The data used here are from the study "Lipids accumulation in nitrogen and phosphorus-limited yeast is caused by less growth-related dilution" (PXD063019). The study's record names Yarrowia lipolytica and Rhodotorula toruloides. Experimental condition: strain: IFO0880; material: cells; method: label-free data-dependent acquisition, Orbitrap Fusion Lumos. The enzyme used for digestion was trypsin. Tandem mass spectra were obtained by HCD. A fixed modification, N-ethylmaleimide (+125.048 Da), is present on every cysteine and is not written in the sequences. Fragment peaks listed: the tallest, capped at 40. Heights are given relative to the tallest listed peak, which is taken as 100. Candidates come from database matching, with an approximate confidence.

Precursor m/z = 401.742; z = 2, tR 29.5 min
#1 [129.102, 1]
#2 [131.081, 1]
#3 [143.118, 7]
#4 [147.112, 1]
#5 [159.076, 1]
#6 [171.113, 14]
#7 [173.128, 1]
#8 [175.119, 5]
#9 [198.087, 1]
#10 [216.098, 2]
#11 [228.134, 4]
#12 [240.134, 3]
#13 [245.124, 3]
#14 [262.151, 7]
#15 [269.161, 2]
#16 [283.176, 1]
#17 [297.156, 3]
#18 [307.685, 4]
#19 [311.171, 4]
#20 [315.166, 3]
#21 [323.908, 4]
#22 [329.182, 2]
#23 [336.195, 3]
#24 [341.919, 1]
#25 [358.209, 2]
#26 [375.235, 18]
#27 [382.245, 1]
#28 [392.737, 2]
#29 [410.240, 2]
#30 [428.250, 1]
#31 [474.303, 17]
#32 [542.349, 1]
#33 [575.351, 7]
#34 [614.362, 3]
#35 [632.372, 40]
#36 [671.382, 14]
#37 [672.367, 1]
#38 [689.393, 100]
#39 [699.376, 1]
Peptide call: LGGTVISR - 99%
Modifications: none | Elemental formula: C34H63N11O11 | Theoretical neutral mass: 801.4709 Da | Explained intensity: 93% | Cleavages seen: 7 of 7 | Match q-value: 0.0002 | Neutral mass: 801.469 Da | Residues whose order the peaks leave open: none
Peak labels: 175.119 = y1+ | 262.151 = y2+ | 375.235 = y3+ | 474.303 = y4+ | 575.351 = y5+ | 632.372 = y6+ | 689.393 = y7+ | 171.113 = b2+ | 228.134 = b3+ | 329.182 = b4+ | 428.250 = b5+ | 245.124 = y2-NH3+ | 358.209 = y3-NH3+ | 614.362 = y6-H2O+ | 307.685 = y6-H2O++ | 671.382 = y7-H2O+ | 672.367 = y7-NH3+ | 336.195 = y7-H2O++ | 311.171 = b4-H2O+ | 410.240 = b5-H2O+ | 143.118 = a2+ | 392.737 = precursor-H2O++ | 131.081 = internal GT-CO | 159.076 = internal GT | 198.087 = internal GGT-H2O | 216.098 = internal GGT | 315.166 = internal GGTV